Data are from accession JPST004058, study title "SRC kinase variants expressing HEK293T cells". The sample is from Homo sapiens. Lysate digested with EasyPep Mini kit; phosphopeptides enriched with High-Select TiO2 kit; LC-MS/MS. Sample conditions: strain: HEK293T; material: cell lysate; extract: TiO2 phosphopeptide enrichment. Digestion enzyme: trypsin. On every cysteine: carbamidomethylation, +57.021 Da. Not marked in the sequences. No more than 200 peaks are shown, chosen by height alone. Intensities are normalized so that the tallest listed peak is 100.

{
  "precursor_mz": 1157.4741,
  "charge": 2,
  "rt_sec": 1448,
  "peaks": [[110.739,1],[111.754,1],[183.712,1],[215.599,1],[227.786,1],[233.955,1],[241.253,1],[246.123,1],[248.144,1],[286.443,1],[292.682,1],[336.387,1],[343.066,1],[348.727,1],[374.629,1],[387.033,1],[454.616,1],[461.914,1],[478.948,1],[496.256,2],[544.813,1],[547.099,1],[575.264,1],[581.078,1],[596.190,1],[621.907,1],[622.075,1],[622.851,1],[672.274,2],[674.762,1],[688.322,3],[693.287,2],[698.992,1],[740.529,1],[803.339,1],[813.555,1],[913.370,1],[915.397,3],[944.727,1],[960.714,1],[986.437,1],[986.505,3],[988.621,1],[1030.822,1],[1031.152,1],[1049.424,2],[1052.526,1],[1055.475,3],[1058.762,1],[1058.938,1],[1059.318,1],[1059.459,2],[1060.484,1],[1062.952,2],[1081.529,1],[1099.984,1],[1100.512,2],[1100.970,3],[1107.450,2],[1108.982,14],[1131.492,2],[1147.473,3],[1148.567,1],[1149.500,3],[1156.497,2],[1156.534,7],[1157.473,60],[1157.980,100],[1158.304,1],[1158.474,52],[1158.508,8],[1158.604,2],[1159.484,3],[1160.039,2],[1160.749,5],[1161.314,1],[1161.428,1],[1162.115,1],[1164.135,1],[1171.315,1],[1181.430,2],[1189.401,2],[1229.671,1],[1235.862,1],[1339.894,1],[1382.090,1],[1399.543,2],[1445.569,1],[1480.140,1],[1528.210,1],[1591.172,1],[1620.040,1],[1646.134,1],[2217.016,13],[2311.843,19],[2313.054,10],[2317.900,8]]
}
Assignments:
1157.980,precursor++ M+1
1157.473,precursor++
1158.474,precursor++ M+2
915.397,b8
1399.543,y11
693.287,y5
986.437,b9
1081.529,b10-H2O
Candidate: KAEDIENDALS(ph)PEEQEECK
Estimated confidence: 60%
Observed mass: 2312.934 Da